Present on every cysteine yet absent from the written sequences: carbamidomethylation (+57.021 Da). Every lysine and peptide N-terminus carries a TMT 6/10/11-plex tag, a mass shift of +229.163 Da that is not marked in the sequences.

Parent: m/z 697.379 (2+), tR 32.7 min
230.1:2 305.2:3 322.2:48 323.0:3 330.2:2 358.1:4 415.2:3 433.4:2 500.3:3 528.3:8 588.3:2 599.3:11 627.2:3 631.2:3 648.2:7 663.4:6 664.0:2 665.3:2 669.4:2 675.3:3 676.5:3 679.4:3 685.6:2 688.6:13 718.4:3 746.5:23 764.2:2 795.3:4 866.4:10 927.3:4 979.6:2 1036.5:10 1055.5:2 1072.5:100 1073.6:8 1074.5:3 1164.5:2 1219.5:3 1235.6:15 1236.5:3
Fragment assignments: y2 (322.2), y5 (648.2), y6 (795.3), y7 (866.4), y9 (1036.5), b1 (358.1), b2 (415.2), b3 (528.3), b4 (599.3), b5 (746.5), b8 (1072.5), b9 (1219.5), y2-NH3 (305.2), y5-NH3 (631.2), b8-NH3 (1055.5), a1 (330.2), a3 (500.3), a5 (718.4), precursor-H2O²⁺ (688.6), b8 13C (1073.6)
Candidates, best first:
1. QGIAFPNDFR, probability 99%
PTMs: only the fixed ones; Molecular formula: C61[13C]4H97N16[15N]O17; Share of listed intensity explained: 80%; Backbone bonds with an ion: 7 of 9; Precursor neutral mass: 1392.743 Da; Specificity: one end was not made by the enzyme; Stretches of unproven order: P6-D8

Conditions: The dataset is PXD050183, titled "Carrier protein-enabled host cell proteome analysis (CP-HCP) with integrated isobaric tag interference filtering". The analysed material came from Escherichia coli. Conditions of this sample: strain: DH5-alpha; material: cell lysate digest; medium: LB broth. The peptides come from proteins digested with trypsin. Spectra were recorded on Orbitrap Fusion using CID fragmentation. Fragment masses are of low resolution, good to about 0.5 m/z.